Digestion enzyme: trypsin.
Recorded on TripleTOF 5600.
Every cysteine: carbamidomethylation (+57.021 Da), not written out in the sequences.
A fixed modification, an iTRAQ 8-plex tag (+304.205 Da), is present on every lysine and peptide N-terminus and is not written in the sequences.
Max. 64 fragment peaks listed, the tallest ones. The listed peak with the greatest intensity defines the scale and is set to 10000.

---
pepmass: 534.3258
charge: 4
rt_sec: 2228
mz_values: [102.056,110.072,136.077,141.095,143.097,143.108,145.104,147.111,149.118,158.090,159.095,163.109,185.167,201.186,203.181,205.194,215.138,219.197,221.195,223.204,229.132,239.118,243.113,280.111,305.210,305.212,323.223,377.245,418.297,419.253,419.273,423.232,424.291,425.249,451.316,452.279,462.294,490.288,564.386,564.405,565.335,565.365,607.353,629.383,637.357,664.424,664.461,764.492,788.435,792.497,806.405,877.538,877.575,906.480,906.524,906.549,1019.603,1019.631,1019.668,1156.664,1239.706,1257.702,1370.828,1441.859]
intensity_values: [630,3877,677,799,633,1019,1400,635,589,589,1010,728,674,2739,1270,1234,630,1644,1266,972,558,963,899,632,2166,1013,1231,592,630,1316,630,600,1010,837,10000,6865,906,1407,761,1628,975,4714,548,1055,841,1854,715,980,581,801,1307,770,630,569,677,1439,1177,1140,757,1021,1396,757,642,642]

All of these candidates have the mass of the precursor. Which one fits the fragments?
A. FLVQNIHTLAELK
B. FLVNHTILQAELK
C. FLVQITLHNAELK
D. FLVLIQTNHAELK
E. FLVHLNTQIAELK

Best fit: A
The b and y ion matches total 14 for A, 9 for B, 9 for C, 8 for D and 11 for E.

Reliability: 0.99
Peak annotations: Imm-E (102.056), Imm-H (110.072), internal TL (215.138), cleaved tag (305.212), a1 (424.291), y1 (451.316), b1 (452.279), y2 (564.405), b2 (565.365), b3 (664.424), y4 (764.492), b4 (792.497), y5 (877.575), b5 (906.524), b6 (1019.631), b7 (1156.664), b8-H2O (1239.706), b8 (1257.702), b9 (1370.828), b10 (1441.859)